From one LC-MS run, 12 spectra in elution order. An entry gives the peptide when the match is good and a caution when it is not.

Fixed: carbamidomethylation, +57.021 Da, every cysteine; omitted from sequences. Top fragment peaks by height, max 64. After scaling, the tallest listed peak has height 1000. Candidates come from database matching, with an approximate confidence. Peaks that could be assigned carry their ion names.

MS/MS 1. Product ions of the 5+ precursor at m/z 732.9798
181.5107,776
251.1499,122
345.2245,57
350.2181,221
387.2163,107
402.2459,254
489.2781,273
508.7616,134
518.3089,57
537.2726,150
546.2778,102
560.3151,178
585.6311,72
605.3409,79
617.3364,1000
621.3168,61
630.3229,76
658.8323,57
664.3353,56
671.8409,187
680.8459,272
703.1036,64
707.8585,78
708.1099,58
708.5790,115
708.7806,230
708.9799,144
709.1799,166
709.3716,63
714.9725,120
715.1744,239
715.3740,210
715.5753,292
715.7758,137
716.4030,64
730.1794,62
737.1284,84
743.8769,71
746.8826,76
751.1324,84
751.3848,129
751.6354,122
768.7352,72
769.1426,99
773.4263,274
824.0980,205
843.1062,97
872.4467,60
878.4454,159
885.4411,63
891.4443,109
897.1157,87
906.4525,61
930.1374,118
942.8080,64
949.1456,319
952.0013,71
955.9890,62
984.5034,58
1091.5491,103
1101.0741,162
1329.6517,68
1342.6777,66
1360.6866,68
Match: unknown

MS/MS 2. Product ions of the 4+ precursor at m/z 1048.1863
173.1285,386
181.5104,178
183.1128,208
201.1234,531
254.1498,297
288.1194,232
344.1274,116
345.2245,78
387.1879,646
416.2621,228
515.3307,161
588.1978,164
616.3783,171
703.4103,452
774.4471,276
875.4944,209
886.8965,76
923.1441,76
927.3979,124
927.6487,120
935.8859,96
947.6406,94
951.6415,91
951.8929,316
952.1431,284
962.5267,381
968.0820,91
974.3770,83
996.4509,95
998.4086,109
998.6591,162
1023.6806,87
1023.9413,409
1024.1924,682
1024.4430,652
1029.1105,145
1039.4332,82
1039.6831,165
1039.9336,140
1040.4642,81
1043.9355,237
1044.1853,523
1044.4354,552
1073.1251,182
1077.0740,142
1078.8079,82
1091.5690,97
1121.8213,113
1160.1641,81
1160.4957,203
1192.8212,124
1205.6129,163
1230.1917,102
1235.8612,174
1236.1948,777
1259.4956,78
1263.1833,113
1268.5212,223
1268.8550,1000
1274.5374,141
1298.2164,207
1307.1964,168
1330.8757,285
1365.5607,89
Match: not identified

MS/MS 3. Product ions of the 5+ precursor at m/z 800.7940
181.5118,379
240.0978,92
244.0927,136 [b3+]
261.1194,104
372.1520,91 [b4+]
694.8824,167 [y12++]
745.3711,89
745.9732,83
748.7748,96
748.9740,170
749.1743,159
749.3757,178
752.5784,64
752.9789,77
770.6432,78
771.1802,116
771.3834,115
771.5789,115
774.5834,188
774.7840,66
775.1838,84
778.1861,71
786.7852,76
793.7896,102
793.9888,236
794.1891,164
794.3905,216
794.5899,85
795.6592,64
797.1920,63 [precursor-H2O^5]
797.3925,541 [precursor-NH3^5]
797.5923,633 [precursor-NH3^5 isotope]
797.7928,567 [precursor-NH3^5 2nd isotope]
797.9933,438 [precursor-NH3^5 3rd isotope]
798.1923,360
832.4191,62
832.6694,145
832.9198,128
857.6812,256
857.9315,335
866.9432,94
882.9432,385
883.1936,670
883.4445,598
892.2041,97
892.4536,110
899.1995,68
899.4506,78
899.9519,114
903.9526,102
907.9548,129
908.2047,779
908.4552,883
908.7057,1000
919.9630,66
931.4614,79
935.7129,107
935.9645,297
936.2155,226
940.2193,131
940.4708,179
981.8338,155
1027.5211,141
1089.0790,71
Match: GGEQTTTM(+15.99)VHSDEGAELQKVERPDDRVVTEIVGCLK
Match confidence: tentative

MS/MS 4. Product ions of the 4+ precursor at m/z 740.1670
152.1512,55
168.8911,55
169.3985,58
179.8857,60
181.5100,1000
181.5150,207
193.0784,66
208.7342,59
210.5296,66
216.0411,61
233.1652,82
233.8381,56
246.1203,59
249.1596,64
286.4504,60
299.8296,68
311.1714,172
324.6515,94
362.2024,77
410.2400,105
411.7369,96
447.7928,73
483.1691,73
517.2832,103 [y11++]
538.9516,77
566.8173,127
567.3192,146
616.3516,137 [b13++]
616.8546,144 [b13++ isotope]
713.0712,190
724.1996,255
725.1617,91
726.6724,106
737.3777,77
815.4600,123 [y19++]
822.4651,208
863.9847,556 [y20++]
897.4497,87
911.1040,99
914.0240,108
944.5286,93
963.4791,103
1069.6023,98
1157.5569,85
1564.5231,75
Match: VKPPPSAAVPSSLPAIAGAAAAPGSSGKKSASK
Match confidence: tentative

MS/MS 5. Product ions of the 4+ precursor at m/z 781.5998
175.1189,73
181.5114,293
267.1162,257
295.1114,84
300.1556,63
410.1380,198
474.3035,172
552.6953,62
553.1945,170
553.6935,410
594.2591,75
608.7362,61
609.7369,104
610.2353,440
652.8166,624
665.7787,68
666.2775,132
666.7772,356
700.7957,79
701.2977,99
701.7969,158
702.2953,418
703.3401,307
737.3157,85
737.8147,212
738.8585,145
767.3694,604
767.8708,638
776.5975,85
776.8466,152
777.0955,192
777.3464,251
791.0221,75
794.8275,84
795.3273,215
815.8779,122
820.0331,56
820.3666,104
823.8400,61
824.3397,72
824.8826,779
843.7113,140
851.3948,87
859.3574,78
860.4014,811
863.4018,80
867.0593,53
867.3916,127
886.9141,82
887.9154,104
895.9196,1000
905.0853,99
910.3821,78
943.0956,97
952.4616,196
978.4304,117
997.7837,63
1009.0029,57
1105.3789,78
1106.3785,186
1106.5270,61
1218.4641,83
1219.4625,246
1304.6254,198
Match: unidentified

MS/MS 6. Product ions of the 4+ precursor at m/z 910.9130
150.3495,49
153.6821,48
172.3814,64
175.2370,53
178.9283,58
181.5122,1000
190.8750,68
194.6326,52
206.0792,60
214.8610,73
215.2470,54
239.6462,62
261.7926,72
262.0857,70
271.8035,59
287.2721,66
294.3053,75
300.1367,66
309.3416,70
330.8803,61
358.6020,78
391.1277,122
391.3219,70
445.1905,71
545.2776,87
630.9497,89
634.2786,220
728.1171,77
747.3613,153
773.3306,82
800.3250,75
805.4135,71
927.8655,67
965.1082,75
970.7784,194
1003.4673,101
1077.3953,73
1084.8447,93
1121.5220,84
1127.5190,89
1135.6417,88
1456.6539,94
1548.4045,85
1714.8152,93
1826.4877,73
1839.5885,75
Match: not identified

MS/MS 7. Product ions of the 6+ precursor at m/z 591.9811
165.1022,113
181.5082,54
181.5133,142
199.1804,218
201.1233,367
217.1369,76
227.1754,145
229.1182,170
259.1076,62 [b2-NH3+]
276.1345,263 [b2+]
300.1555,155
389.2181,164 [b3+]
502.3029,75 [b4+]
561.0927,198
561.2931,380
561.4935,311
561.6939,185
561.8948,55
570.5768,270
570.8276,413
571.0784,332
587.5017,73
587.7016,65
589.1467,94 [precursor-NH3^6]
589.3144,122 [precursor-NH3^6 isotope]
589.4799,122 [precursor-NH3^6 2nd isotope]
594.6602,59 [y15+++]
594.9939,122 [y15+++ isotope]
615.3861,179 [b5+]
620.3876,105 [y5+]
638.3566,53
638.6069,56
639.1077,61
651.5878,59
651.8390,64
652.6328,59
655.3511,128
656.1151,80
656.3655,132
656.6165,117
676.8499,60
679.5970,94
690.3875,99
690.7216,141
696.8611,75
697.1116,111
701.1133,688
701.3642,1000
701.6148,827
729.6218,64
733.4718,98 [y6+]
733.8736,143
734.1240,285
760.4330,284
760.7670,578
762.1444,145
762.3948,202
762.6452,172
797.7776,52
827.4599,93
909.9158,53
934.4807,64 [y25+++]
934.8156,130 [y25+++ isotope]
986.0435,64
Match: FQLILMPTAGHAIQEDEPDRTAEHLLGFLKR
Match confidence: good

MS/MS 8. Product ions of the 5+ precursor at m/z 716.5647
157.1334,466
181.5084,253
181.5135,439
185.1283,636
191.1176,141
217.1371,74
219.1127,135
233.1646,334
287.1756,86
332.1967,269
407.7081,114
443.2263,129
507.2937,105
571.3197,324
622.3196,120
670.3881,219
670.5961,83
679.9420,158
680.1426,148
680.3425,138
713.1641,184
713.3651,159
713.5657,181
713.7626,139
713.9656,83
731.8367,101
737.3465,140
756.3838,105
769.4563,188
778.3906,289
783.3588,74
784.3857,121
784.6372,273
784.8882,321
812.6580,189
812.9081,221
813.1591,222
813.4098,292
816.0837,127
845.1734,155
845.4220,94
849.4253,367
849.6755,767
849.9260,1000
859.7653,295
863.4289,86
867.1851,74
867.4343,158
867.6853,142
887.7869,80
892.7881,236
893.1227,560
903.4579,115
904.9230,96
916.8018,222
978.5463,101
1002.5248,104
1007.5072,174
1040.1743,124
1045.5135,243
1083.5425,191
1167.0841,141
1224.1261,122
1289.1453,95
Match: unidentified

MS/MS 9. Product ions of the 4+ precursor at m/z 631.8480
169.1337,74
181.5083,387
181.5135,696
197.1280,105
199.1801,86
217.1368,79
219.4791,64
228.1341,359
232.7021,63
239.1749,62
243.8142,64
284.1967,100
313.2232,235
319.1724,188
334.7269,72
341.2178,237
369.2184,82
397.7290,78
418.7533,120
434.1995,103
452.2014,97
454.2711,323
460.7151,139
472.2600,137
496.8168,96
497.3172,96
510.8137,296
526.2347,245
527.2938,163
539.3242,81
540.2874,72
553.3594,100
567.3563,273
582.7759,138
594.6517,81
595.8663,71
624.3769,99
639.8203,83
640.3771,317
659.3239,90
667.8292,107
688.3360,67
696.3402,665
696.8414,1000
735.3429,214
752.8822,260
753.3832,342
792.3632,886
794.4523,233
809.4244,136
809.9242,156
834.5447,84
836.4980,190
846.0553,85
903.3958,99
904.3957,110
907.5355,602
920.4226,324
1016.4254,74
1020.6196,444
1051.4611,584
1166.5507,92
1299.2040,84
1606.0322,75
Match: no peptide assigned

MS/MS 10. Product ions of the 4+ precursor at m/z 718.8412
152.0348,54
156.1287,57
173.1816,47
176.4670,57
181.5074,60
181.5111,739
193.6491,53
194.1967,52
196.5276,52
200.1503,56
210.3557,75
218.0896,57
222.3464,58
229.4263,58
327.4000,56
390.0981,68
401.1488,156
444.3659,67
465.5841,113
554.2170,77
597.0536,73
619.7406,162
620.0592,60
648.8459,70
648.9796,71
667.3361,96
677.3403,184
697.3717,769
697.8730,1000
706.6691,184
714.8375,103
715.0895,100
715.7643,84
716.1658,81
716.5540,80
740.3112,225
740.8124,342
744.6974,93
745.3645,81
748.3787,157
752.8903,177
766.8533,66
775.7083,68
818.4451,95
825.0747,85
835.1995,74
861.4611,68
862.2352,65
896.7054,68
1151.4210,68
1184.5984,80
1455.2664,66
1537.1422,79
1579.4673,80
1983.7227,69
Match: unidentified

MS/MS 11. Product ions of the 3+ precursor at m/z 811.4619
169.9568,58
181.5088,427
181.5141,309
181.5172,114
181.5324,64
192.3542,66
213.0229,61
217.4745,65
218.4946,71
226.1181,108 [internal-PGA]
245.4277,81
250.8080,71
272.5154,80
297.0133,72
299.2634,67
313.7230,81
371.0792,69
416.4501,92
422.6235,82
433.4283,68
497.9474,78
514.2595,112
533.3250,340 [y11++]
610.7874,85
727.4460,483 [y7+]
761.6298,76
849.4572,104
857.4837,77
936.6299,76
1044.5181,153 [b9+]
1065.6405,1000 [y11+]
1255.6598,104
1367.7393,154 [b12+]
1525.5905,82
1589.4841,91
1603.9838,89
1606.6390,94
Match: LHLYDALMSPLLPGALPGLTALR
Match confidence: tentative

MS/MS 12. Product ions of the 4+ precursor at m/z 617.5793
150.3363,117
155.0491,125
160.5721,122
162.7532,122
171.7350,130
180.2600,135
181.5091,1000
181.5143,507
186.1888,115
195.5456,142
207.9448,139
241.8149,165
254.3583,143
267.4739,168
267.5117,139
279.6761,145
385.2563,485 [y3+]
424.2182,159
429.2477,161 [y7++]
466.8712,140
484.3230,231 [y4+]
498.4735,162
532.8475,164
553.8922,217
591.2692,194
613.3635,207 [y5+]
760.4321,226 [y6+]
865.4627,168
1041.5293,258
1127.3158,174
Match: APVDIDTSLQLLADTGPFEVPIR
Match confidence: tentative

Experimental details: Taxon: Chlamydomonas reinhardtii. Sample conditions: strain: CC-4422 (dhc1b-3, mt+); genotype: dhc1b-3 temperature-sensitive dynein-2 heavy chain mutant; material: cilia; treatment: 34 °C for 10 hours, in situ DSSO cross-linking; medium: Tris-acetate-phosphate (TAP); extract: DSSO cross-linked peptides, size exclusion chromatography fraction; fraction: SEC A4. The peptides come from proteins digested with trypsin. The spectra were recorded on Orbitrap Eclipse.